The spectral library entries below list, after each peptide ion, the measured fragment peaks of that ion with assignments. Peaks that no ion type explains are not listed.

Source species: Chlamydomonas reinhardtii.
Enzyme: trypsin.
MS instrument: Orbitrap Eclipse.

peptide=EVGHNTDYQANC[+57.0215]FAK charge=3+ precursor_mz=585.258
710.329:100 "y6"
735.305:70 "b7-H2O"
639.292:39 "y5"
753.316:27 "b7"
821.360:25 "y7-NH3"
838.387:23 "y7"
898.368:16 "b8-H2O"
916.379:15 "b8"
525.249:14 "y4"
522.723:12 "b9++"
201.123:11 "a2"
620.279:10 "b6-H2O"
183.113:10 "y3++"
519.231:10 "b5-H2O"
492.716:9 "y8-NH3++"
292.129:9 "int(YQ)"
365.219:8 "y3"
218.150:8 "y2"
368.157:8 "b7-H2O++"
501.229:7 "y8++"
513.718:7 "b9-H2O++"
458.693:6 "b8++"
355.668:6 "y6++"
1001.451:6 "y8"
419.698:6 "y7++"
449.688:6 "b8-H2O++"
763.327:6 "y13++"
405.188:5 "b4-H2O"
549.237:5 "b10-H2O++"
984.423:5 "y8-NH3"
211.108:5 "b2-H2O"
579.254:4 "p-H2O+++"
346.118:4 "int(ANC[+57.0215])"
1026.428:4 "b9-H2O"
1044.439:4 "b9"
275.081:4 "int(NC[+57.0215])"
622.266:4 "y5-NH3"
377.162:4 "b7++"
195.088:4 "int(GH)"
558.241:4 "b10++"
422.150:3 "int(NC[+57.0215]F)"
693.303:3 "y6-NH3"
310.643:3 "b6-H2O++"
ID confidence: very strong

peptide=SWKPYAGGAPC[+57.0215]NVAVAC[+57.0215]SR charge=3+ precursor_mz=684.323
663.323:100 "y6"
567.263:54 "y10++"
592.287:36 "y5"
918.445:34 "b9"
493.218:31 "y4"
695.325:20 "y14++"
1133.519:15 "y10"
694.824:15 "b13++"
876.434:14 "y8"
517.240:11 "int(PYAGGA)"
471.202:10 "int(PC[+57.0215]NV)"
246.124:10 "a2"
274.118:10 "b2"
762.391:10 "y7"
645.289:9 "b12++"
372.134:9 "int(PC[+57.0215]N)"
825.378:9 "y16++"
1036.464:8 "y9"
847.409:7 "b8"
230.096:6 "int(PC[+57.0215]-CO)"
422.182:6 "y3"
159.091:5 "W immonium"
258.090:5 "int(PC[+57.0215])"
733.366:5 "b6"
558.751:5 "y10-NH3++"
459.726:3 "b9++"
ID confidence: very strong

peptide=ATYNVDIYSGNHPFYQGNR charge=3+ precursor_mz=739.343
834.381:100 "y14++"
720.326:62 "y12++"
881.426:56 "y7"
884.417:55 "y15++ M+1"
941.438:47 "y16++ M+1"
883.916:42 "y15++"
940.937:32 "y16++"
1022.969:31 "y17++ M+1"
278.114:28 "int(YN)"
776.868:28 "y13++"
638.795:23 "y11++"
1022.468:21 "y17++"
318.145:20 "b3-H2O"
733.672:19 "p-NH3+++"
682.316:19 "y17+++ M+1"
450.198:14 "b4"
681.983:13 "y17+++"
1439.646:11 "y12"
733.341:11 "p-H2O+++"
549.267:11 "b5"
173.092:11 "b2"
1189.551:9 "y10"
864.398:9 "y7-NH3"
1276.579:8 "y11"
474.243:8 "y4"
531.256:8 "b5-H2O"
532.238:7 "b5-NH3"
637.306:7 "y5"
492.209:6 "int(YNVD)"
329.146:6 "int(NVD)"
647.268:5 "b6-NH3"
433.172:5 "b4-NH3"
1018.484:5 "y8"
346.183:5 "y3"
ID confidence: very strong

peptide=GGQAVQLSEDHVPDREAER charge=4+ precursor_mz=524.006
720.329:100 "y12++"
776.871:98 "y13++"
617.638:71 "y16+++"
554.779:55 "y9++"
593.959:46 "y15+++"
243.109:46 "b3"
560.936:39 "y14+++"
840.900:38 "y14++"
436.715:29 "y7++"
480.555:28 "y12+++"
314.146:27 "b4"
518.250:27 "y13+++"
612.292:26 "y10++"
832.388:25 "y14-NH3++"
228.134:19 "int(VQ)"
676.813:17 "y11++"
519.752:16 "p-NH3++++"
520.002:15 "p-NH3++++ M+1"
299.172:14 "int(QAV)"
171.113:12 "int(AV)"
519.502:12 "p-H2O++++"
175.119:11 "y1"
495.495:10 "y17++++"
413.215:10 "b5"
768.364:10 "y13-NH3++"
215.114:9 "a3"
330.674:9 "y5++"
186.087:9 "int(GQ)"
495.745:9 "y17++++ M+1"
767.866:8 "y13-H2O++"
486.249:8 "y8++"
197.128:8 "int(VP)"
711.324:8 "y12-H2O++"
855.395:7 "y7-NH3"
667.807:7 "y11-H2O++"
ID confidence: very strong